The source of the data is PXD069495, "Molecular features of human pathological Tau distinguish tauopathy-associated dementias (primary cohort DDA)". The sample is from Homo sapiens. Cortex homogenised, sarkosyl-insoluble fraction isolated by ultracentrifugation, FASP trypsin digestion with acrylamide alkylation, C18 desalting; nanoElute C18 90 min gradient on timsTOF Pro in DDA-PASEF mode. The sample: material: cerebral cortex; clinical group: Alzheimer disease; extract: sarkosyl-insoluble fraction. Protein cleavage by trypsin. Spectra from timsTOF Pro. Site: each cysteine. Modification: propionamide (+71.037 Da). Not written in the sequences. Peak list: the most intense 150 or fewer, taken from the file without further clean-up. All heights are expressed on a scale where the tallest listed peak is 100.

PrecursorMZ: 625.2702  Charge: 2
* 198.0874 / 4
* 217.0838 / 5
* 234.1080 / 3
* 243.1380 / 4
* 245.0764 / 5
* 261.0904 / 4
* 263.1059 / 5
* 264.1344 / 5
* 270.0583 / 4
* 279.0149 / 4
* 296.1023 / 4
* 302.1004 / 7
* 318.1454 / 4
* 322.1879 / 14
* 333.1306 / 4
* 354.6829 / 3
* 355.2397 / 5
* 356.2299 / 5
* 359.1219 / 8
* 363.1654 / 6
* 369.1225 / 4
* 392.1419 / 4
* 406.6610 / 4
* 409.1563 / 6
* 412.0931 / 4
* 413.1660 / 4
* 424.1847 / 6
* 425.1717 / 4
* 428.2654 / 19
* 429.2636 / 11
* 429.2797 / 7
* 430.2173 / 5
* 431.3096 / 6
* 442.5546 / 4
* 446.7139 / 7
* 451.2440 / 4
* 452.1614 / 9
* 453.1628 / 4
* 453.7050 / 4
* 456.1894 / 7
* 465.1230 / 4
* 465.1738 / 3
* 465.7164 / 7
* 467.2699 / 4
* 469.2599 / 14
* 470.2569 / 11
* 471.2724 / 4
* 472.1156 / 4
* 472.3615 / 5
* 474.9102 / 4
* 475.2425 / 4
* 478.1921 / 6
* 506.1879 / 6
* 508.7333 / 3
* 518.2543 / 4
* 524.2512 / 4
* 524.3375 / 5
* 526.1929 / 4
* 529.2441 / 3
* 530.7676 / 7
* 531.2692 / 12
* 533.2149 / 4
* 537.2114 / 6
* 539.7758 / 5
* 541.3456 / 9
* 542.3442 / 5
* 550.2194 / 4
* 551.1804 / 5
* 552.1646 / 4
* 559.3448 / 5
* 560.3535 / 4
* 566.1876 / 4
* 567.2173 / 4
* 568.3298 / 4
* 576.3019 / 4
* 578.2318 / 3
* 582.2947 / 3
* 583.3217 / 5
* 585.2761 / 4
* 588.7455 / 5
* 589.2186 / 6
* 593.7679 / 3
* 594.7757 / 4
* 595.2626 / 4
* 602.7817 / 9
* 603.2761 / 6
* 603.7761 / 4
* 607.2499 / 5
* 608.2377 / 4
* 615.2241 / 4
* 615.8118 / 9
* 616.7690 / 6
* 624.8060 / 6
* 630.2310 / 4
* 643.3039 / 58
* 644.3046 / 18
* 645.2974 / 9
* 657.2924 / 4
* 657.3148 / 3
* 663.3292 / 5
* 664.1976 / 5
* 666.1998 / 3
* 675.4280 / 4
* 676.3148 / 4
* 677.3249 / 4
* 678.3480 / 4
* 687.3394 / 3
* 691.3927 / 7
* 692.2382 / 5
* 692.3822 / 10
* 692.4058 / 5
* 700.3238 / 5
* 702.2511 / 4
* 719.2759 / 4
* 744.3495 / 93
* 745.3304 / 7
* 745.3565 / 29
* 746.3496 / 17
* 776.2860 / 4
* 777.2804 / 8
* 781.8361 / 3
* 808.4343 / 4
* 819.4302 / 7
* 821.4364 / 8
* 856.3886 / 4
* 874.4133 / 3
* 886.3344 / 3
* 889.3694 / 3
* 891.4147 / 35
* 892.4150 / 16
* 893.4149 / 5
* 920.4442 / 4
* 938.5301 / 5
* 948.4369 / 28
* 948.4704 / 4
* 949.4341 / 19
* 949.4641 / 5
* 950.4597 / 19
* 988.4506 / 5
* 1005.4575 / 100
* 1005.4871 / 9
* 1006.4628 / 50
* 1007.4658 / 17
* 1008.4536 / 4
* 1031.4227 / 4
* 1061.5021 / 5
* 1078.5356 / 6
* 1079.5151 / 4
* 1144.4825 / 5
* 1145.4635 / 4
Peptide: DEGGFTCFFR
Confidence in the match: confident
Modified residues: only the fixed ones
Molecular formula: C56H76N14O17S
Calculated mass: 1248.5234 Da
Precursor error: +2.0 ppm
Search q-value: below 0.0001
Source protein: Myelin-oligodendrocyte glycoprotein (MOG, Q16653)
Location: 121-130
Species: Homo sapiens
Measured neutral mass: 1248.526 Da
Peptide ends: one end was not made by the enzyme
Residues the ladder does not order: D1-E2, F9-R10
Annotation:
322.1879: y2
469.2599: y3
643.3039: y4
744.3495: y5
891.4147: y6
948.4369: y7
1005.4575: y8
245.0764: b2
302.1004: b3
359.1219: b4
506.1879: b5
451.2440: y3-H2O
465.7164: y7-H2O 2+
988.4506: y8-NH3
589.2186: b6-H2O
217.0838: a2
478.1921: a5
363.1654: internal-GGFT
644.3046: y4 isotope
745.3565: y5 isotope
892.4150: y6 isotope
893.4149: y6 2nd isotope
949.4341: y7 isotope
1006.4628: y8 isotope
1007.4658: y8 2nd isotope